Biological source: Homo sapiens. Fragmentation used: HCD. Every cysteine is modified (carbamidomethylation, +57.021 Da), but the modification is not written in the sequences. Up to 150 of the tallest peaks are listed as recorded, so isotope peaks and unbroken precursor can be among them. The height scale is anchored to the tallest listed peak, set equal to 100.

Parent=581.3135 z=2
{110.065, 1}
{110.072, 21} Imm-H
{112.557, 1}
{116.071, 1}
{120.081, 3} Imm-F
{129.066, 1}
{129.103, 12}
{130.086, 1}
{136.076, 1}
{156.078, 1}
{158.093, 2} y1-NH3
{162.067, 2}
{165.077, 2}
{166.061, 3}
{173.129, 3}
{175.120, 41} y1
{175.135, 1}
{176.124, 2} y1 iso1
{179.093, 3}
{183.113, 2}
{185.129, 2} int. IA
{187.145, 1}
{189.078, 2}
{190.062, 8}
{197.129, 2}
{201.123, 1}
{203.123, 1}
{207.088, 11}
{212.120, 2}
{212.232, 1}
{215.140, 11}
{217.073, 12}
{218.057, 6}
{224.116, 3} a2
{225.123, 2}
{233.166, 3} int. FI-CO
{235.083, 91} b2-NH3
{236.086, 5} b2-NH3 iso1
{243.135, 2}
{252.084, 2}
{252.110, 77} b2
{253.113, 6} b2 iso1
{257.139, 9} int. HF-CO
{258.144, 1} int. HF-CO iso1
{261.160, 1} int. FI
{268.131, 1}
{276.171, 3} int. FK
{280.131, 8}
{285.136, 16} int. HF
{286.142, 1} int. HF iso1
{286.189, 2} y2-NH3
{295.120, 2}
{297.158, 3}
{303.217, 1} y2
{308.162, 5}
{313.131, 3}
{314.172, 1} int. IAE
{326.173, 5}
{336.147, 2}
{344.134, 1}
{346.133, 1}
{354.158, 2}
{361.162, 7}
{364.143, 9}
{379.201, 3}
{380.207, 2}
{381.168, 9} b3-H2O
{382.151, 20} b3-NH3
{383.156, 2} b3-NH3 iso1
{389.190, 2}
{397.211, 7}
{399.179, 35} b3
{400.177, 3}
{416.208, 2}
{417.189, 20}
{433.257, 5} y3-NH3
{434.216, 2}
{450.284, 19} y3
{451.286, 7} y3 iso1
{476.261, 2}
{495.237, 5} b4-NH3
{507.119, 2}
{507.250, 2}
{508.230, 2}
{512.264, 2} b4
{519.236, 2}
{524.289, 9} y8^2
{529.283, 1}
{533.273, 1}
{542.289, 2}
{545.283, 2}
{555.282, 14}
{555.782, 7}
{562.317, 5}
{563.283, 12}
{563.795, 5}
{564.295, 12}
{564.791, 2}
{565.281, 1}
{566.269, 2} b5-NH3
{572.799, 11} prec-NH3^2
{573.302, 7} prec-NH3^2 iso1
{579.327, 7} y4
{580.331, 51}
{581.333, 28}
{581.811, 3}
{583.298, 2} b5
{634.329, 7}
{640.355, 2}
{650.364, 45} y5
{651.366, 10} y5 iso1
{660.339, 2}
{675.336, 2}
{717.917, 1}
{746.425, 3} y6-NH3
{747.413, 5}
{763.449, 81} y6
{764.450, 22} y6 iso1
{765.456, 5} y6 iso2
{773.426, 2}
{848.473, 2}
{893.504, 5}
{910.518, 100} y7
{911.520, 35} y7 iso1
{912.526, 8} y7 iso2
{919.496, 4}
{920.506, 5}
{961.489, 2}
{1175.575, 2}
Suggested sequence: NHFIAEFKR (secure)
Mods: none; Calculated mass: 1160.6091 Da; Mass error: +2.9 ppm; Cleavages seen: 8 of 8; Protein: Heat shock cognate 71 kDa protein (HSPA8, P11142); Protein's organism: Homo sapiens